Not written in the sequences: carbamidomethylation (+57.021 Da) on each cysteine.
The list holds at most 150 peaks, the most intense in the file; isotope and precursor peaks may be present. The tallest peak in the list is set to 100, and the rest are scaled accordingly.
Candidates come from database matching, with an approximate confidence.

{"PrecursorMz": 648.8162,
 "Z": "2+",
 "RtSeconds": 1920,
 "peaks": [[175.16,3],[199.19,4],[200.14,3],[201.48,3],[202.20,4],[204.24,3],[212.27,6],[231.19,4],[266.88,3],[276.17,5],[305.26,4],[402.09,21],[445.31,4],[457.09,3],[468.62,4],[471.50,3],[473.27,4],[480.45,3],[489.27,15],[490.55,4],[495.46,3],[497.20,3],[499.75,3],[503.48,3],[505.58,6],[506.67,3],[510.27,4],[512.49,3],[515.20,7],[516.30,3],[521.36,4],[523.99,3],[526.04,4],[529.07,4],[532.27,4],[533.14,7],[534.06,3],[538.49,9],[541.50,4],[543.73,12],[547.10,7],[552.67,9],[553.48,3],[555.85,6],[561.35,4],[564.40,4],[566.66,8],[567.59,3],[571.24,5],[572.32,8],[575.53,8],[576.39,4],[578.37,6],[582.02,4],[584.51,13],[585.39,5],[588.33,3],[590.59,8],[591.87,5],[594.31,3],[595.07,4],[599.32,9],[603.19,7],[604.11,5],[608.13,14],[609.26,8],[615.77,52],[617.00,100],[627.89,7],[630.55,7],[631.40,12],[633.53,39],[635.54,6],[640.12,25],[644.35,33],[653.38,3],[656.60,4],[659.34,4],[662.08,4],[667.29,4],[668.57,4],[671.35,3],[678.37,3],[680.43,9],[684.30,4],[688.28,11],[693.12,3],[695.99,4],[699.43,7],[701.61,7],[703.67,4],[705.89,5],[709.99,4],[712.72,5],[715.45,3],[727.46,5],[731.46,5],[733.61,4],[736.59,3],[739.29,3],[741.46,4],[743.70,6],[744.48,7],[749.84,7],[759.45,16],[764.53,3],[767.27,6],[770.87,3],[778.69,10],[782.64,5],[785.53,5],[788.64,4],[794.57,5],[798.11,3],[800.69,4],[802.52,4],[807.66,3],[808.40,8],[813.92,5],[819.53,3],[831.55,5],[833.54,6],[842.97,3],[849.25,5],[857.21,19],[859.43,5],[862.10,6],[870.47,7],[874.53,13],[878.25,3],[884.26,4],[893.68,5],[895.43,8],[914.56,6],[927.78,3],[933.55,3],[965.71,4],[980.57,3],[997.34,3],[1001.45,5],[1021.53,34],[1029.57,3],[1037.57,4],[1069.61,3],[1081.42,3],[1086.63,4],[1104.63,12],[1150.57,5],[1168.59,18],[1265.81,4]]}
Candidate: KM[Oxidation]FDAAKSPTGQ
Confidence: confident, 99%
Close rivals: none in contention
Mods: oxidation on M2
Formula: C55H89N15O19S
Calculated mass: 1295.6180 Da
Intensity explained: 29%
Bond coverage: 10 of 11
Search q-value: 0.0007
Neutral mass: 1295.618 Da
Stretches of unproven order: G11-Q12
Labelled peaks:
y2+: 204.24
y3+: 305.26
y4+: 402.09
y5+: 489.27
y6+: 617.00
y7+: 688.28
y8+: 759.45
y9+: 874.53
y10+: 1021.53
y11+: 1168.59
b2+: 276.17
b6+: 680.43
b7+: 808.40
b8+: 895.43
y6-H2O+: 599.32
y8-H2O+: 741.46
a4+: 510.27
b4+ or b10-H2O++: 538.49
precursor-H2O++: 640.12

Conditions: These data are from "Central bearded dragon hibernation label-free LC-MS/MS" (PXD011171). The sample comes from Pogona vitticeps. The study profiles transcriptome and proteome changes across the hibernation season in a reptile, the central bearded dragon. Brain, heart and skeletal muscle were taken from three male animals per time point; proteomics compared late hibernation with 2 months post-arousal using label-free quantification. Proteins were cut into peptides with trypsin. Instrument for these spectra: Orbitrap Fusion Lumos. Low-resolution MS/MS; allow 0.5 m/z on fragment masses.